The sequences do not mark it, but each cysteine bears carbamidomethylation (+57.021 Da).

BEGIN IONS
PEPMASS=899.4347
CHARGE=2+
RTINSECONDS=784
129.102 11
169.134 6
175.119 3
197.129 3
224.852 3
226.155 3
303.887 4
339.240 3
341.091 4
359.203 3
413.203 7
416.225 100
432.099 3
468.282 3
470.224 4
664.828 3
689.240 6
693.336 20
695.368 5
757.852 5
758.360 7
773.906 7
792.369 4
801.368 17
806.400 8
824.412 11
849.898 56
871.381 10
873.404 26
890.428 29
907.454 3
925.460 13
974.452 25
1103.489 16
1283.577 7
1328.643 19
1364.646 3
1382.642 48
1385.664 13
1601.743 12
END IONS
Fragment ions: 175.119 y1; 359.203 y3; 416.225 y4; 873.404 y9; 974.452 y10; 1103.489 y11; 1328.643 y13; 664.828 y13++; 1385.664 y14; 693.336 y14++; 757.852 y15++; 1601.743 y16; 801.368 y16++; 849.898 y17++; 197.129 b2; 413.203 b4; 470.224 b5; 695.368 b7; 824.412 b8; 925.460 b9; 1382.642 b14; 792.369 y16-H2O++; 806.400 b8-H2O; 907.454 b9-H2O; 169.134 a2; 890.428 precursor-H2O++; 226.155 internal-PK; 758.360 y15++ isotope
Putative peptide: VPSEGPKETPSSAN(+0.98)GPSR [99%]
Modifications: deamidation on N14
Elemental formula: C74H120N22O30
Calculated monoisotopic mass: 1796.8541 Da
Precursor error: +0.4 ppm
Bond coverage: 11 of 17
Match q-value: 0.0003
Protein match: BAG family molecular chaperone regulator 3 (BAG3, O95817)
Residues: 54-71
Protein's organism: Homo sapiens
Precursor neutral mass: 1796.855 Da
Order not fixed by the main ion series: P6-K7, P10-N14, P16-S17

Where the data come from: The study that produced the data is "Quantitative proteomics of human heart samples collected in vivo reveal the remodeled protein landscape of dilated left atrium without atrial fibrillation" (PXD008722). The sample derives from Homo sapiens. The sample: material: right atrium biopsy; clinical group: mitral valve regurgitation; fraction: 9. Digestion enzyme: trypsin. Spectra were recorded on Q Exactive using HCD fragmentation.